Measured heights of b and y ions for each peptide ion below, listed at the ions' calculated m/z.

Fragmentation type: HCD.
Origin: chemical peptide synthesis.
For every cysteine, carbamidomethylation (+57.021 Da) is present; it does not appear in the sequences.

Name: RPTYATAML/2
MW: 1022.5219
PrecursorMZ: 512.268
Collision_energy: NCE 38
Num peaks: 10
132.102 360 y1
254.161 40 b2
263.142 190 y2
345.682 20 b6++
355.209 30 b3
518.272 110 b4
589.309 120 b5
690.357 400 b6
761.394 999 b7
892.435 210 b8

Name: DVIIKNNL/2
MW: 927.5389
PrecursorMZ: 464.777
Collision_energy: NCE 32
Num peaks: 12
132.102 94 y1
215.103 812 b2
246.145 31 y2
328.187 250 b3
357.729 31 y6++
360.188 187 y3
441.271 31 b4
488.283 999 y4
601.367 780 y5
683.409 62 b6
714.451 468 y6
797.452 31 b7

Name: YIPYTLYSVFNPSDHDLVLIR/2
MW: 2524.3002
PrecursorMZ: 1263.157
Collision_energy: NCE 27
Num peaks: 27
175.119 69 y1
277.155 28 b2
288.203 28 y2
401.287 97 y3
500.355 28 y4
613.440 83 y5
638.318 139 b5
728.466 28 y6
751.403 55 b6
865.525 83 y7
887.960 28 y15++
914.466 55 b7
944.502 28 y16++
995.026 55 y17++
1001.498 28 b8
1100.566 28 b9
1125.084 999 y19++
1164.637 389 y10
1181.626 14 y20++
1247.635 28 b10
1278.680 194 y11
1425.749 278 y12
1524.817 69 y13
1611.849 166 y14
1774.912 97 y15
1887.996 42 y16
1989.044 14 y17

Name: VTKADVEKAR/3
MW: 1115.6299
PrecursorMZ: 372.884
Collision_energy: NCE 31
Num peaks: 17
175.119 190 y1
187.629 20 y3++
201.123 130 b2
246.156 160 y2
258.145 30 b5++
301.685 150 y5++
359.198 70 y6++
374.251 350 y3
394.717 320 y7++
458.764 689 y8++
503.294 350 y4
509.288 659 y9++
515.282 110 b5
602.362 290 y5
614.351 20 b6
717.389 410 y6
788.426 999 y7